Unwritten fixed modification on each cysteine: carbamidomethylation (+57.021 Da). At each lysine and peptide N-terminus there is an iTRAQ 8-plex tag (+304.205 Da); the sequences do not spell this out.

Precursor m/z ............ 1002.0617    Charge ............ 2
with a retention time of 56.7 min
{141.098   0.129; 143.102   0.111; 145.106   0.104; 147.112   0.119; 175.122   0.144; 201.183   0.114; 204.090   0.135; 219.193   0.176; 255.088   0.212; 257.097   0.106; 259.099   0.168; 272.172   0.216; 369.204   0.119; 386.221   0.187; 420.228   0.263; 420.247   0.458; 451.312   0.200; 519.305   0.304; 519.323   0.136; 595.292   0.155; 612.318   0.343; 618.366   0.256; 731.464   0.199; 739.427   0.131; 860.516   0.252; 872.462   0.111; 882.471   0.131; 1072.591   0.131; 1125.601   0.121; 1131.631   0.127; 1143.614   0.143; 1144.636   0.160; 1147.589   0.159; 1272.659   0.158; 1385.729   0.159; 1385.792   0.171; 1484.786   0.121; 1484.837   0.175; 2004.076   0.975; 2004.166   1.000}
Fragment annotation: y1 +R = 175.122; y2 +P = 272.172; y3 +N = 386.221; y5 +PE = 612.318; y7 +LF = 872.462; y9 +LS = 1072.591; y10 +A = 1143.614; y11 +E = 1272.659; y12 +L = 1385.729; y13 +V = 1484.786; b1 +D = 420.247; b2 +V = 519.305; b3 +V = 618.366; b4 +L = 731.464; b5 +E = 860.516; y5-17 = 595.292; y10-18 = 1125.601
Peptide call: DVVLEALSLFPENPR
ID confidence: 99%
Other contenders: none close
Calculated mass: 2002.1042 Da
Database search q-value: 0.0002
From protein: Acyl-activating enzyme 5, peroxisomal (Ahy_A07g032342, A0A445C6T5)
Precursor neutral mass: 2002.109 Da
Order not fixed by the main ion series: L7-S8, L9-F10, P11-E12

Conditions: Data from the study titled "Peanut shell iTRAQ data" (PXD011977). The sample is from Arachis hypogaea. The peptides result from digestion with trypsin. Which instrument? TripleTOF 5600.